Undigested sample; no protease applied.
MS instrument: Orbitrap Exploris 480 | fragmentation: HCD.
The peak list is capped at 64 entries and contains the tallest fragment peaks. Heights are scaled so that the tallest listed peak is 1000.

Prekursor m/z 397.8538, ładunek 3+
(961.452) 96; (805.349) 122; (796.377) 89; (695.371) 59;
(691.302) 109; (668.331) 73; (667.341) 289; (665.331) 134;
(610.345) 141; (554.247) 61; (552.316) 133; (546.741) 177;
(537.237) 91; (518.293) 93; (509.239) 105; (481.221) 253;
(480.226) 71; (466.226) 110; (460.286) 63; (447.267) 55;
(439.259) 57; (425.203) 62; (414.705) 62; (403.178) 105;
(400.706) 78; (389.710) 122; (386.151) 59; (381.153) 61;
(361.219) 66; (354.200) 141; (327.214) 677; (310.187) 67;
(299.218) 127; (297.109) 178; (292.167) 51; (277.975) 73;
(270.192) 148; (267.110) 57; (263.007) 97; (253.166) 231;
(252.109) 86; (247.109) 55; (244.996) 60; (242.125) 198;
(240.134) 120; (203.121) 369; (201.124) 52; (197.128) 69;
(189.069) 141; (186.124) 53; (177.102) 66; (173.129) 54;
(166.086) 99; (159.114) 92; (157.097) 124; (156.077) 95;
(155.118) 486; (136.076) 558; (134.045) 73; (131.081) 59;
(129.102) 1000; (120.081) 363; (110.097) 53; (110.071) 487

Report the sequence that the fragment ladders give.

From precursor m/z 397.8538 and charge 3+, the neutral mass comes to 1190.540 Da.

y series, C-terminal residue first, counted from water plus a proton (19.018):
y1 134.045: +115.027 = D
y2 297.109: +163.064 = Y
y3 425.203: +128.094 = K
y4 554.247: +129.044 = E
y5 691.302: +137.055 = H
y6 805.349: +114.047 = N
Subtract the last y ion from the whole peptide (MH+): 386.20 = residues left unassigned

Reading, N- to C-terminus: [386.20]NHEKYD (unresolved stretches are given as masses).

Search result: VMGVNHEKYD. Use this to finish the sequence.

The gap of 386.20 is VMGV, calculated 386.199.
Total: 1190.539 Da calculated, 1190.540 Da from the precursor.

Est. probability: 0.99
Marked peaks: 110.071 imm. H, 134.045 y1, 136.076 imm. Y, 203.121 a2, 297.109 y2, 381.153 int(NHE), 403.178 y6++, 425.203 y3, 481.221 y8++, 546.741 y9++, 554.247 y4, 691.302 y5, 805.349 y6